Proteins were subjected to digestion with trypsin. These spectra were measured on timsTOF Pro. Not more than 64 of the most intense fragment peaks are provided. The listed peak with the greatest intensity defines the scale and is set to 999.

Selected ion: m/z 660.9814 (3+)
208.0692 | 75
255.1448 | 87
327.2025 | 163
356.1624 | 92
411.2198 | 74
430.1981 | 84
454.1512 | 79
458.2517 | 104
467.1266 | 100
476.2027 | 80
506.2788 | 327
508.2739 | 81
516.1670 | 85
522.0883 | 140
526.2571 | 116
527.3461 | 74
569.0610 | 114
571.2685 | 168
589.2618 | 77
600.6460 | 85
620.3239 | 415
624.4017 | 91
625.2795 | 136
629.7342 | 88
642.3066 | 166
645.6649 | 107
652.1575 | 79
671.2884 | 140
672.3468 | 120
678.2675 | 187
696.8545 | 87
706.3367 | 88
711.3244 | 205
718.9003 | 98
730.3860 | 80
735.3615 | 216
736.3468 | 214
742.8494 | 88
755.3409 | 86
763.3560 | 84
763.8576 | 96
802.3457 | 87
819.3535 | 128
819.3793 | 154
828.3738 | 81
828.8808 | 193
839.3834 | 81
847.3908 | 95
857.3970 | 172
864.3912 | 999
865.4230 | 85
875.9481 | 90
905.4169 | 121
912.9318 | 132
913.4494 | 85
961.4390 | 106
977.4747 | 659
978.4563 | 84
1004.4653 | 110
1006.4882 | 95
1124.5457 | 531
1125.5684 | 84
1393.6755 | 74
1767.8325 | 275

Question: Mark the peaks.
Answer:
y4	506.2788
y5	620.3239
y6	735.3615
y7	864.3912
y8	977.4747
y9	1124.5457
y13++	763.3560
y15	1767.8325
y16++	912.9318
b3	327.2025
b5	571.2685
b6	642.3066
b8	857.3970
b9	1004.4653
y2-NH3	255.1448
y14-NH3++	819.3535
b7-H2O	711.3244
b8-H2O	839.3834
y13++ isotope	763.8576

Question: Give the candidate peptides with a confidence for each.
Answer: (cam)-VGIEDASQFIEDNPHPR
Match probability: 0.85
Other candidates: something else, 0.15

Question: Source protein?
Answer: WD repeat-containing protein 35 (Wdr35, Q8BND3), residues 681 to 697.

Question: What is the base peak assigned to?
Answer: mz=864.3912; ion=y7; description=the last 7 residues (EDNPHPR), charge 1+